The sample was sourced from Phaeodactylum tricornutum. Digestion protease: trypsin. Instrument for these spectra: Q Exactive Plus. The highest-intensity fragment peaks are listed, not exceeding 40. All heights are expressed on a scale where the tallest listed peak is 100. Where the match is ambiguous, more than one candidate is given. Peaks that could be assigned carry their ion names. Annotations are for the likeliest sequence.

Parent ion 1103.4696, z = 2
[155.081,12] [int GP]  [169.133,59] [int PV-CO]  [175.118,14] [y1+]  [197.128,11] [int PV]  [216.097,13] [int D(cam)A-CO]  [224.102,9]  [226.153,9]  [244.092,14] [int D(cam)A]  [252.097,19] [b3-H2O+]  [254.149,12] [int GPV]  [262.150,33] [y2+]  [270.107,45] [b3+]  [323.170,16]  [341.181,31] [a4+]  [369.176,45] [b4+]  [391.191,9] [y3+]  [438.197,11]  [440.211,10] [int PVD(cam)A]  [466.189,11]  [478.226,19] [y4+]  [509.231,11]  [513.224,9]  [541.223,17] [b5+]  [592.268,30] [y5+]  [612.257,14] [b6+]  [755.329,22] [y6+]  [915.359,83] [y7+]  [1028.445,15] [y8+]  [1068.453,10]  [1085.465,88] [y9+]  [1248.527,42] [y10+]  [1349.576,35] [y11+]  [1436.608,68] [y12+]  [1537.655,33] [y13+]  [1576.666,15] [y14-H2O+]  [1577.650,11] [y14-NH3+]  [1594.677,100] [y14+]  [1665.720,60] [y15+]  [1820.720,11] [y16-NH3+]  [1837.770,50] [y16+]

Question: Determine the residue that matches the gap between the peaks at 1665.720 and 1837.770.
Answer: The distance between the peaks is 172.050, which fits the residue mass of aspartate (D) with carbamidomethylation, 172.048.

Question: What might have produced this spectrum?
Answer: DGPVD(cam)AGTSTYGIC(cam)YNSESR
ID confidence: good, 90%

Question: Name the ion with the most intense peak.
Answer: The signal at m/z 1594.677 corresponds to y14+, namely the last 14 residues (GTSTYGICYNSESR), charge 1+.